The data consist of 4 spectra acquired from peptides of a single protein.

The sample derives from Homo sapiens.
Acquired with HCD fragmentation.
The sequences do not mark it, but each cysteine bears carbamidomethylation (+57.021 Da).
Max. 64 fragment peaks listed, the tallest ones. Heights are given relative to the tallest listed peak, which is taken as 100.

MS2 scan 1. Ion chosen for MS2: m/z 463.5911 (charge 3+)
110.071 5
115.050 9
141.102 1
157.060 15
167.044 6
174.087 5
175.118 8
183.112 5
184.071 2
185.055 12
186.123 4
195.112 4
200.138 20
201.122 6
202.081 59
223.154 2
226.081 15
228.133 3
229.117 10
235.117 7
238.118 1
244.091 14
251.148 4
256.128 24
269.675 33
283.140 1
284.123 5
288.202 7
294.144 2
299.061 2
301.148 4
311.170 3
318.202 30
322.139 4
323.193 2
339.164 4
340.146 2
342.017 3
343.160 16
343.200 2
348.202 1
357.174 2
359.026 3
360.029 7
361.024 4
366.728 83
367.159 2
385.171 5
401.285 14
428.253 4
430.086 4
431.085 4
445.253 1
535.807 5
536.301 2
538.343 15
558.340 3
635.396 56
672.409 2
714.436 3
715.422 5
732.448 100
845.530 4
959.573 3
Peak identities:
732.45: y6
366.73: y6++
202.08: b2
635.40: y5
269.68: y4++
318.20: y5++
200.14: internal-NL-CO
343.16: internal-NVE
538.34: y4
226.08: internal-EN-H2O
401.29: y3
244.09: internal-EN
185.06: b2-NH3
229.12: internal-VE
175.12: y1
235.12: internal-PH
288.20: y2
201.12: internal-VE-CO
284.12: b3-NH3
174.09: a2
110.07: immonium H
535.81: y9-H2O++
715.42: y6-NH3
845.53: y7
195.11: internal-PP
339.16: internal-ENL-H2O
301.15: b3
251.15: internal-HI
959.57: y8
228.13: internal-NL
558.34: internal-PPHII
223.15: internal-HI-CO
184.07: b2-H2O
536.30: y9-NH3++
357.17: internal-ENL
445.25: internal-LPPH
348.20: internal-PHI
283.14: b3-H2O
Leading candidate: SNVENLPPHIIR
ID confidence: 99%
Runners-up: -

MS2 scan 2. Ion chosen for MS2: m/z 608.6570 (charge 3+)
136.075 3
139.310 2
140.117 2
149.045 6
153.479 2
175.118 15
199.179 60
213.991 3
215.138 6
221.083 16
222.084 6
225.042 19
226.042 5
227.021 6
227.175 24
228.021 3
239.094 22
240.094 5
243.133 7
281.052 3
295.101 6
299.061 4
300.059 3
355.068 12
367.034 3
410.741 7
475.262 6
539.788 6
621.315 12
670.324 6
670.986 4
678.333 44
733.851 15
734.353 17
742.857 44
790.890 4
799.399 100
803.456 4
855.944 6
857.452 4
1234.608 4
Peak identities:
799.40: y13++
199.18: a2
678.33: y11++
742.86: y12++
227.18: b2
734.35: y12-H2O++ iso1
733.85: y12-H2O++
621.32: y10++
243.13: internal-LE
410.74: y7++
475.26: y8++
539.79: y9++
855.94: y14++
215.14: internal-LE-CO
790.89: y13-NH3++
803.46: y7-NH3
136.08: immonium Y
Leading candidate: LLLENYEEYAARARL
ID confidence: 99%
Runners-up: -

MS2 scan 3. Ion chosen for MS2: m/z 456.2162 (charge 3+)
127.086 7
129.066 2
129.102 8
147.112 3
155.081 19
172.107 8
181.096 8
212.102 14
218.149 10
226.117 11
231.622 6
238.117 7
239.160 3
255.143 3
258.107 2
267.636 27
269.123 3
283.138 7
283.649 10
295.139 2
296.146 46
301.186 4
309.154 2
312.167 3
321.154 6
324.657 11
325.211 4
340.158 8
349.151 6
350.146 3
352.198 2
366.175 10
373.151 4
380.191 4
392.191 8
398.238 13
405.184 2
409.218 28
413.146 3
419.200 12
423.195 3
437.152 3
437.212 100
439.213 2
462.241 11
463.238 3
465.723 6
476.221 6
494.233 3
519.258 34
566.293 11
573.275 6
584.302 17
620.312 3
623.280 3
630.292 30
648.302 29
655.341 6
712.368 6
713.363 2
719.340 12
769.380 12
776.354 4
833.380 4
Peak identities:
437.21: b6
519.26: y5
630.29: b9-H2O
648.30: b9
409.22: a6
155.08: b2
584.30: y6-CH4SO
212.10: internal-PGG
398.24: y4-CH4SO
769.38: y9-CH4SO
719.34: b10
419.20: b6-H2O
226.12: b3
462.24: y4
324.66: y6++
218.15: y2
366.18: internal-PGGPG
129.10: y1-H2O
283.14: internal-GAPG
127.09: a2
573.28: b8-H2O
231.62: y4++
655.34: y7-CH4SO
465.72: y10++
373.15: internal-GPM[+15.9949]A
380.19: b5
833.38: y9
776.35: y8
301.19: y3-CH4SO
620.31: a9
423.20: internal-PGGPGG
494.23: y11++
147.11: y1
269.12: internal-GGPG
309.15: internal-PGGP
352.20: a5
258.11: internal-GAE
129.07: internal-GA
Leading candidate: PGAPGGPGGAEGPM[+15.9949]AK
ID confidence: 99%
Runners-up: -

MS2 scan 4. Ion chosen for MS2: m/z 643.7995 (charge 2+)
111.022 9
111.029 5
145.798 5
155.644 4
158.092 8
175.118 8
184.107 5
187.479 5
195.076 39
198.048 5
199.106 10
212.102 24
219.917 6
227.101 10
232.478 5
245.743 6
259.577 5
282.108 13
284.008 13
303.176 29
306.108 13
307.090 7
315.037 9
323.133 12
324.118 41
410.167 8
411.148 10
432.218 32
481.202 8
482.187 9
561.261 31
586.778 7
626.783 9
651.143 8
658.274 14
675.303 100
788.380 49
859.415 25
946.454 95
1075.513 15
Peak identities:
675.30: y6
946.45: y9
788.38: y7
324.12: b3-NH3
195.08: b2-NH3
432.22: y4
561.26: y5
303.18: y3
859.42: y8
212.10: b2
658.27: y6-NH3
323.13: b3-H2O
227.10: internal-PE
199.11: internal-PE-CO
411.15: b4-NH3
482.19: b5-NH3
175.12: y1
410.17: b4-H2O
481.20: b5-H2O
158.09: y1-NH3
586.78: y11++
184.11: a2
Leading candidate: NPESALNEEAGR
ID confidence: 99%
Runners-up: -

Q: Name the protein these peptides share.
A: Ubiquitin-conjugating enzyme E2 S (UBE2S, Q16763).

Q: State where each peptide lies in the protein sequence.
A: SNVENLPPHIIR (3-14), NPESALNEEAGR (124-135), LLLENYEEYAARARL (136-150), PGAPGGPGGAEGPMAK (182-197).

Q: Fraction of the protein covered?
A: Coverage by residue: 55 of 222 (25%).